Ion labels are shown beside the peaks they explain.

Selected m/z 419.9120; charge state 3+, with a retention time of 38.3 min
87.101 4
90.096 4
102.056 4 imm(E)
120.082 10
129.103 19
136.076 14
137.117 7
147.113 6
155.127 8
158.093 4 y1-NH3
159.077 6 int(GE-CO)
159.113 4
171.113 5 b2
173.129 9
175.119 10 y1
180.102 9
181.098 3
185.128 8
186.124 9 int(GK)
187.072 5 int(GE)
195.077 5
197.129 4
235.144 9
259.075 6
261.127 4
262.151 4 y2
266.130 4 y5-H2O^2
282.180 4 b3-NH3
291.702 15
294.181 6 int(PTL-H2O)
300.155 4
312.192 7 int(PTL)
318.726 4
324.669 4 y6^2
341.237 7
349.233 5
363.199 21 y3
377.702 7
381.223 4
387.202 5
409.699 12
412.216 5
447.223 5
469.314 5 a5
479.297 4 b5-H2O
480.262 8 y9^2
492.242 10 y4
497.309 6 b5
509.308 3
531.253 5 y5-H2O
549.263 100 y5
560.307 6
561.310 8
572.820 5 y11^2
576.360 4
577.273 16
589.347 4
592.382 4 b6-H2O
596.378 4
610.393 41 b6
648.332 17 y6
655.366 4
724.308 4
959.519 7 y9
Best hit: IGKPTLVGETSR, probability 99%
Modified residues: none
Molecular formula: C54H96N16O18
Theoretical neutral mass: 1256.7089 Da
Precursor error: +4.2 ppm
Matched intensity: 54%
Cleavages seen: 10 of 11
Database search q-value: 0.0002
Organism: Drosophila melanogaster
Neutral mass: 1256.714 Da
Order taken from the database: P4-T5

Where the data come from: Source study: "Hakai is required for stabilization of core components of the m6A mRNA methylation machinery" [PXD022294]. organism=Drosophila melanogaster. The sample: strain: S2R+; material: cells; silac mix: Hakai knockdown (heavy) vs lacZ control knockdown (light), forward. The digest was prepared with trypsin. The instrument was Q Exactive Plus, and the fragmentation method was HCD.